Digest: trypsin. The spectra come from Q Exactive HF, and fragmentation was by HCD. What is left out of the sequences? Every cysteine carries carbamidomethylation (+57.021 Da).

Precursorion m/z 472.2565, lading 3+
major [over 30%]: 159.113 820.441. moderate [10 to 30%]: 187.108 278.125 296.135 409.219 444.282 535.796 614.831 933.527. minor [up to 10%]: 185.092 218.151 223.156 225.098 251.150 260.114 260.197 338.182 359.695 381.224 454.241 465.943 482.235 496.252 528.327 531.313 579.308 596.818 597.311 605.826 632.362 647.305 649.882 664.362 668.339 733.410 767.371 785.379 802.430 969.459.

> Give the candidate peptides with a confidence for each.
1. SVASHISTTSPSIK | 99%

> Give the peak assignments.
[(159.113, "a2"), (185.092, "internal-SP"), (187.108, "b2"), (223.156, "internal-HI-CO"), (225.098, "internal-SH"), (251.150, "internal-HI"), (260.197, "y2"), (278.125, "internal-ASH-H2O"), (296.135, "internal-ASH"), (338.182, "internal-SHI"), (409.219, "internal-ASHI"), (444.282, "y4"), (454.241, "a5"), (482.235, "b5"), (531.313, "y5"), (535.796, "y10 2+"), (579.308, "y11 2+"), (605.826, "y12-H2O 2+"), (614.831, "y12 2+"), (632.362, "y6"), (664.362, "y13 2+"), (733.410, "y7"), (802.430, "y8-H2O"), (820.441, "y8"), (933.527, "y9")]